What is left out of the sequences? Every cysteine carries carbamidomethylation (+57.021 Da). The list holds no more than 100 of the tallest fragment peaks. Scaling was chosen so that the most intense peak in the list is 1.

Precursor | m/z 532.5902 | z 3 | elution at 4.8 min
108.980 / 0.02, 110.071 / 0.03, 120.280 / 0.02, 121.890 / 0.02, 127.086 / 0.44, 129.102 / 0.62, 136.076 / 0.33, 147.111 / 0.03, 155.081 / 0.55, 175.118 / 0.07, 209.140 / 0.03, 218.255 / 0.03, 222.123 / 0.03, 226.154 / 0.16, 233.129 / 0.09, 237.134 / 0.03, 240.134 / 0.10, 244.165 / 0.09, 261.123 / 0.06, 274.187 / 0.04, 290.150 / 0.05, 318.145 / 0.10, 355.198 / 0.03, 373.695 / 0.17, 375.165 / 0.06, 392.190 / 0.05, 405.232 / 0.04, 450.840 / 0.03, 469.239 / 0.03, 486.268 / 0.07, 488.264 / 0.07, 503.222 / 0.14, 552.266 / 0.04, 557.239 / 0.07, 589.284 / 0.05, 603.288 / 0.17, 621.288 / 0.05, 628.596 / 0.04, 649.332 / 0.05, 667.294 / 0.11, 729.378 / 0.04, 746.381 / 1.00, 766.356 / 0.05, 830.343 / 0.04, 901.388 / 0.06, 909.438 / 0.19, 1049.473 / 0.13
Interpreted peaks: 175.118 y1+; 274.187 y2+; 405.232 y3+; 552.266 y4+; 667.294 y5+; 830.343 y6+; 901.388 y7+; 557.239 y9++; 621.288 y10++; 355.198 b3+; 488.264 y4-CH4SO+; 766.356 y6-CH4SO+; 1049.473 y9-CH4SO+; 589.284 y10-CH4SO++; 240.134 b2-H2O+; 136.076 imm Y
Candidate: EKPKPDAYDM[Oxidation]MVR
Estimated confidence: highly likely, 90%
Next best: EKPKPDAYDMM[Oxidation]VR (less likely, 10%)
PTMs: oxidation on M10
Molecular formula: C68H110N18O22S2
Monoisotopic mass: 1594.7483 Da
Bonds covered: 9 of 12
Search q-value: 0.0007
Observed mass: 1594.749 Da

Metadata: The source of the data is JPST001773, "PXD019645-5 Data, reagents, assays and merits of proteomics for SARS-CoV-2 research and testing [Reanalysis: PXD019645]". Proteolysis was carried out with trypsin. Recorded on Orbitrap Fusion Lumos.